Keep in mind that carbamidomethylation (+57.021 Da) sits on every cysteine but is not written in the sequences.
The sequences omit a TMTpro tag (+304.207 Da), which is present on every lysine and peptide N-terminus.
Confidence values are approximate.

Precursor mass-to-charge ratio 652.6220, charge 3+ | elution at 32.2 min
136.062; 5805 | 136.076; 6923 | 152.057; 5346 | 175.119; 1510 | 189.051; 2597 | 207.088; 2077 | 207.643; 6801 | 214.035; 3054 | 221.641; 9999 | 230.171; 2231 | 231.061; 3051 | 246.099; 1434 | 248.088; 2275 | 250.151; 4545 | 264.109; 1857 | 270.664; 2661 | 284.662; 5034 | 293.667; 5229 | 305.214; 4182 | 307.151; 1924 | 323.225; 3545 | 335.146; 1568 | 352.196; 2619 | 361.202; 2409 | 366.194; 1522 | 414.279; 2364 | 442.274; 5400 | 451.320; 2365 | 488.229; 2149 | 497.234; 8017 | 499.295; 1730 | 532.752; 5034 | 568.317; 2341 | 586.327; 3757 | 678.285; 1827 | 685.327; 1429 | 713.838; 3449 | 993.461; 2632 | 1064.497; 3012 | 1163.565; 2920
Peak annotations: 442.274 -> b(1); 221.641 -> b(1)++; 499.295 -> b(2); 250.151 -> b(2)++; 231.061 -> y(2)-H2O; 568.317 -> b(3)-H3PO4; 284.662 -> b(3)-H3PO4++; 366.194 -> b(4)-H3PO4++; 414.279 -> a(1); 136.076 -> imm. Y; 305.214 -> cleaved tag
Sequence: HGS(ph)YENAVHSGALDD [40%]; or HGSY(ph)ENAVHSGALDD [30%]; or HGSYENAVHS(ph)GALDD [10%]; or anything else [20%]

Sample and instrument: Taxon: Mus musculus. Sample conditions: run type: fraction series; material: leukemia cells from xenograft; health: CRLF2-rearranged Ph-like B-cell acute lymphoblastic leukemia; treatment: ruxolitinib in vivo; extract: TiO2 phosphopeptide enrichment; mixed channels: ruxolitinib 0, 3, 7, 28, 56 days in two xenograft models; fraction: 15. Cleaved with trypsin. Run on Q Exactive HF, fragmented with HCD.